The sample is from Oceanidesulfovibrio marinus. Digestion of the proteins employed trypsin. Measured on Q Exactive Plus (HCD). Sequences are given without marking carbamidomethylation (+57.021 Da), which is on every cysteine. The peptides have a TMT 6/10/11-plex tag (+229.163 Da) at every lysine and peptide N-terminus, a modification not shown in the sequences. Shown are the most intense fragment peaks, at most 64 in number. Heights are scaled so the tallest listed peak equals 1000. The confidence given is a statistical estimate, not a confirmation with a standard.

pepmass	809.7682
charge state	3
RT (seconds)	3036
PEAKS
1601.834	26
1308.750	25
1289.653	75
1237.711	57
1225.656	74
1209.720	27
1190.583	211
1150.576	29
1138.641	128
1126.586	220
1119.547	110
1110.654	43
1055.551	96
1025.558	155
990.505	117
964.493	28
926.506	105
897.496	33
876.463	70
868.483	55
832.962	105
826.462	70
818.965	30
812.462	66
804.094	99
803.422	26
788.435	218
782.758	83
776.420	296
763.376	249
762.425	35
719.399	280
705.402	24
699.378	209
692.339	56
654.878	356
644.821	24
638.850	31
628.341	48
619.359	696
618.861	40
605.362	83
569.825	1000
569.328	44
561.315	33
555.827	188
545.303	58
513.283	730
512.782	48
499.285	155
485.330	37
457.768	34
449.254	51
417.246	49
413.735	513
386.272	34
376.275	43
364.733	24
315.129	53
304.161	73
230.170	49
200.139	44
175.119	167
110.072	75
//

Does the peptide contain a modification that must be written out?
Yes. On the peptide: oxidation on M15.

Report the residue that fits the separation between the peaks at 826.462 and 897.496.
The residue matching the gap of 71.034 is alanine (A), residue mass 71.037.

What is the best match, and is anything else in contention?
RPEVDAQLVAENIAM[Oxidation]QLER
Est. probability: 99%
Alternatives: none found

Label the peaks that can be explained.
569.825 -> b_8(2+), 513.283 -> b_7(2+), 619.359 -> b_9(2+), 413.735 -> b_5(2+), 654.878 -> b_10(2+), 776.420 -> b_12(2+), 719.399 -> b_11(2+), 763.376 -> y_6, 1126.586 -> y_10-CH4SO, 788.435 -> parent-CH4SO(3+), 1190.583 -> y_10, 699.378 -> y_6-CH4SO, 175.119 -> y_1, 1025.558 -> b_7, 1138.641 -> b_8, 990.505 -> y_8, 1119.547 -> y_9, 832.962 -> b_13(2+), 926.506 -> y_8-CH4SO, 804.094 -> parent-NH3(3+), 1055.551 -> y_9-CH4SO, 1289.653 -> y_11, 1225.656 -> y_11-CH4SO, 304.161 -> y_2, 876.463 -> y_7, 826.462 -> b_5, 812.462 -> y_7-CH4SO, 545.303 -> y_4, 1237.711 -> b_9, 692.339 -> y_5, 868.483 -> b_14(2+), 315.129 -> int DAQ, 449.254 -> b_6(2+), 417.246 -> y_3, 230.170 -> intact tag, 628.341 -> y_5-CH4SO, 1110.654 -> a_8, 386.272 -> b_1, 561.315 -> b_8-NH3(2+), 897.496 -> b_6, 1209.720 -> a_9, 1601.834 -> y_14, 1308.750 -> b_10

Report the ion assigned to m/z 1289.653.
The peak at m/z 1289.653 belongs to y_11, i.e. the last 11 residues (VAENIAMQLER), charge 1+.

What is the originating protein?
Small ribosomal subunit protein uS3 (rpsC, A0A6P1ZF95), residues 107 to 125.

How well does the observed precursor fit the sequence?
The theoretical m/z is 809.7670, which gives an error of +1.5 ppm.